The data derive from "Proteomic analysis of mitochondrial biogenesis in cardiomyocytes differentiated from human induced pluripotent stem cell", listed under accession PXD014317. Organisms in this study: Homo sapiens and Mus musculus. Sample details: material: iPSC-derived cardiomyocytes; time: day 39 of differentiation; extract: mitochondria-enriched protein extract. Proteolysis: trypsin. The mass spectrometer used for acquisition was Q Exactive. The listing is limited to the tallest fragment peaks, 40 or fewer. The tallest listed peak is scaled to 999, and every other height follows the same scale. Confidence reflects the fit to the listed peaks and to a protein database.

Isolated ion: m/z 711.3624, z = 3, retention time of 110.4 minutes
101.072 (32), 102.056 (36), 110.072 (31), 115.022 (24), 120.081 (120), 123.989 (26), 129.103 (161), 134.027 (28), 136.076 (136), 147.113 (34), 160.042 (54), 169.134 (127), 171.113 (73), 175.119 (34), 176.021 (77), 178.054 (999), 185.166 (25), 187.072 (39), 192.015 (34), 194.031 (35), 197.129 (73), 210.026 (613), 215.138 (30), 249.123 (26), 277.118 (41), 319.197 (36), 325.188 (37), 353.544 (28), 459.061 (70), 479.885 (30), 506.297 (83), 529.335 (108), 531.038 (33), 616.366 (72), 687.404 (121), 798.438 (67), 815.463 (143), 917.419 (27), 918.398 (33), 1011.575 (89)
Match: VAAENMYGVGEPVQASPITAK
Confidence: 0.90
Next best: none
Formula: C93H150N24O31S | Order taken from the database: V1-A2, A3-E11, P12-V13, P17-I18, T19-A20
Ion assignments:
mz,ion
101.072,Q immonium
102.056,E immonium
129.103,y1-H2O+
136.076,Y immonium
147.113,y1+
171.113,b2+
319.197,y3+
325.188,internal PVQ
506.297,y10++
529.335,y5+
616.366,y6+
687.404,y7+
798.438,y8-NH3+
815.463,y8+
917.419,b9-H2O+
918.398,b9-NH3+
1011.575,y10+